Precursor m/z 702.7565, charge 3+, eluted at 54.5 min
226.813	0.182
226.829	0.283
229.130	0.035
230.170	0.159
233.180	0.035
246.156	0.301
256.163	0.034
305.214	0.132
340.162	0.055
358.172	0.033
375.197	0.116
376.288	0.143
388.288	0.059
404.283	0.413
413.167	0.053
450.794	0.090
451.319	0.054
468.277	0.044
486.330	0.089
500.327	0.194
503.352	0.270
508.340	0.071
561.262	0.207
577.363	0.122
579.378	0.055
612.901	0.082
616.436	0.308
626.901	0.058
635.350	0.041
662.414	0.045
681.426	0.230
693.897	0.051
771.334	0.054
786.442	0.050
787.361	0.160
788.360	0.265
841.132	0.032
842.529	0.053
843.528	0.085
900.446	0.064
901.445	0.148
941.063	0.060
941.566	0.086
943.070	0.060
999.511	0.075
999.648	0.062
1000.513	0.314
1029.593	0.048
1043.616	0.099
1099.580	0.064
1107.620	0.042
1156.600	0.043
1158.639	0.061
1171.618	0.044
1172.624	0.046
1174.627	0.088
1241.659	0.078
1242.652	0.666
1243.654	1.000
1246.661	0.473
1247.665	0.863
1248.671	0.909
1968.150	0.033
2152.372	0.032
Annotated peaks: 451.319 (y1 +K[+304.2071]); 508.340 (y2 +G); 579.378 (y3 +A); 1107.620 (y8); 468.277 (b1 +[+304.2071]-Y); 450.794 (b2(2+) +K[+304.2071]); 999.648 (b3 +V); 500.327 (b3(2+)); 577.363 (b5(2+) +PG); 626.901 (b6(2+) +V); 662.414 (y4-CH4SO); 1043.616 (y8-CH4SO); 681.426 (precursor-CH4SO(3+)); 305.214 (cleaved tag)
Ranked matches:
1. [+304.2071]-YK[+304.2071]VPGVQM[+15.9949]AGK[+304.2071] | 90%
Chemical formula: C77[13C]21H163N17[15N]6O24S
Calculated monoisotopic mass: 2105.2489 Da
Explained intensity: 13%
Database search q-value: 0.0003
Protein's organism: Bdellovibrio bacteriovorus
Probable second peptide in the scan: [+304.2071]-VVLPEGEEAR (2+), giving 246.156 (y2); 375.197 (y3); 503.352 (b2); 561.262 (y5); 616.436 (b3); 787.361 (y7); 842.529 (b5); 900.446 (y8); 999.511 (y9)

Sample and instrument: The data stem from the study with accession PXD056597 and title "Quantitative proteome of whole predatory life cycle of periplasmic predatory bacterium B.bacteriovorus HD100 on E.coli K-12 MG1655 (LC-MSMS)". The sample is from Bdellovibrio bacteriovorus HD100. Sample details: strain: HD100 and K-12 MG1655; material: cell pellet; genotype: wild type; medium: Ca/HEPES buffer. Protease: trypsin. Mass spectrometer: Orbitrap Fusion Lumos.